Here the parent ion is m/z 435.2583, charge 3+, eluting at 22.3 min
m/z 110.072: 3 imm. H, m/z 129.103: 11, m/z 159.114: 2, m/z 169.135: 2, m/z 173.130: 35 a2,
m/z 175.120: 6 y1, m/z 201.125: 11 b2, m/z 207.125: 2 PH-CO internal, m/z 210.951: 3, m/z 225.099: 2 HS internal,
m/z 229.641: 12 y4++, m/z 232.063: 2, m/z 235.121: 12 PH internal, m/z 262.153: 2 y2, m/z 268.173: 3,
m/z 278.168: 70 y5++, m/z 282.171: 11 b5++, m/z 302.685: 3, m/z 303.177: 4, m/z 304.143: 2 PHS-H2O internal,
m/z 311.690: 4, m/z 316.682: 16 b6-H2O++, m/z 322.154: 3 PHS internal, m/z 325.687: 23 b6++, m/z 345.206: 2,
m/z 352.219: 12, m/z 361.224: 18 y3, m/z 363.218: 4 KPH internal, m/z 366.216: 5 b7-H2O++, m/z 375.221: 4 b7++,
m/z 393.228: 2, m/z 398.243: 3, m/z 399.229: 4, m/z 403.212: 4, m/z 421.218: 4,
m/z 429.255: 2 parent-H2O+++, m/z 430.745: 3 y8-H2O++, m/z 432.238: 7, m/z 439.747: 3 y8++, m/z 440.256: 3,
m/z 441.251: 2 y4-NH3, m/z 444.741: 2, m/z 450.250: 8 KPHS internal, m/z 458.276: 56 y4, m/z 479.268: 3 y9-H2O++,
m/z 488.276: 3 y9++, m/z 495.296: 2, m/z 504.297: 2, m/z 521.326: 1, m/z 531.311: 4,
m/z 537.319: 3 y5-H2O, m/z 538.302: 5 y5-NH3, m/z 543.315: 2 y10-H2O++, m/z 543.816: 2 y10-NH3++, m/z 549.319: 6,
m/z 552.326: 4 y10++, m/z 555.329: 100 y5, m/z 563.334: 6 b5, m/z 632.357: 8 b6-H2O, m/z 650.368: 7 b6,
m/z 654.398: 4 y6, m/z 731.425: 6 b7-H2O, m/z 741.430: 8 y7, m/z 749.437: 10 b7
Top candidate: SLKPHSVPPVSR
Confidence: 99%
Chemical formula: C58H98N18O16 | Precursor mass error: +9.4 ppm | Intensity explained: 84% | Bonds covered: 10 of 11 | Source protein: MAX gene-associated protein (MGA, Q8IWI9) | Protein's organism: Homo sapiens | Stretches of unproven order: S1-L2

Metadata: Sample: Homo sapiens. Peptides were fragmented with HCD.